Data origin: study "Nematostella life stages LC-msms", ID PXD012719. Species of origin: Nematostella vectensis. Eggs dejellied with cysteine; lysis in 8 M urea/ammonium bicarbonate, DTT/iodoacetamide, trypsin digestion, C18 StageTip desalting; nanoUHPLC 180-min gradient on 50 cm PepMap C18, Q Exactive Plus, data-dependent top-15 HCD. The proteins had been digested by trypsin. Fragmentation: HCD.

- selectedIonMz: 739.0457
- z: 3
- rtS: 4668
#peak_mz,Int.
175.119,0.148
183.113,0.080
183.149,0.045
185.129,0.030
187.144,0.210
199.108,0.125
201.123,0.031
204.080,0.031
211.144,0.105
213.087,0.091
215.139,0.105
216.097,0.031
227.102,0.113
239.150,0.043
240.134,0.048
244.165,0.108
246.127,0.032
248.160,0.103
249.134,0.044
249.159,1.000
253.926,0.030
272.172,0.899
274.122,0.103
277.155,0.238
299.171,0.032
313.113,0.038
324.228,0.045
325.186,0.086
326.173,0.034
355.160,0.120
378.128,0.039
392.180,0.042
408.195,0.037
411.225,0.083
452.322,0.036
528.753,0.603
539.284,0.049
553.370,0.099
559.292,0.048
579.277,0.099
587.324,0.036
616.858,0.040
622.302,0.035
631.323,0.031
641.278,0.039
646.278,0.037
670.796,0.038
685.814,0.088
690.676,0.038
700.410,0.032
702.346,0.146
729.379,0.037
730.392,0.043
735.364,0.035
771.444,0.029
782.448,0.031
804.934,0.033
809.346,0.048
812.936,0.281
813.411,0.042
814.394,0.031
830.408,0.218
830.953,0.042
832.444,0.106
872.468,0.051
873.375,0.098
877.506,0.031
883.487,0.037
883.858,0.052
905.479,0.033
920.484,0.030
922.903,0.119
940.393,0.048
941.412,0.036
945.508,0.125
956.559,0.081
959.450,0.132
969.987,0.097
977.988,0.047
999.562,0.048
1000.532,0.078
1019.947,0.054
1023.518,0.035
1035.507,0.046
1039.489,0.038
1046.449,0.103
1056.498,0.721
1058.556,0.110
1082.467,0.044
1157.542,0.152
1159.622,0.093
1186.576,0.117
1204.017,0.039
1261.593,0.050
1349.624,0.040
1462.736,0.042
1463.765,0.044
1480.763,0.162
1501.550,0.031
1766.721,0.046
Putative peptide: YLDSQKPLLTPEQYQYTK - secure
Calculated monoisotopic mass: 2214.1208 Da
Error: -2.5 ppm
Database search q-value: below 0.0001
Taxon: Nematostella vectensis
Measured neutral mass: 2214.115 Da
Peak identities: y2 +TK at 248.160, y3 +Y at 411.225, y4 +Q at 539.284, y5 +Y at 702.346, y6 +Q at 830.408, y7 +E at 959.450, y8 +P at 1056.498, y8²⁺ at 528.753, y9 +T at 1157.542, y9²⁺ at 579.277, y12 +PLL at 1480.763, y13²⁺ +K at 804.934, y16²⁺ +DSQ at 969.987, b2 +YL at 277.155, b3 +D at 392.180, b6 +SQK at 735.364, b8 +PL at 945.508, b10 +LT at 1159.622, y8-NH3 at 1039.489, y12-H2O at 1462.736, y12-NH3 at 1463.765, b7-H2O at 814.394, b7-NH3²⁺ at 408.195, a2 at 249.159, int. PL-CO at 183.149, int. LT-CO at 187.144, int. TP at 199.108, int. PL at 211.144, int. LT at 215.139, int. SQ at 216.097, int. PE at 227.102, int. PLL at 324.228, int. PEQ at 355.160, int. KPLL at 452.322, int. PEQYQ at 646.278, int. PEQYQY at 809.346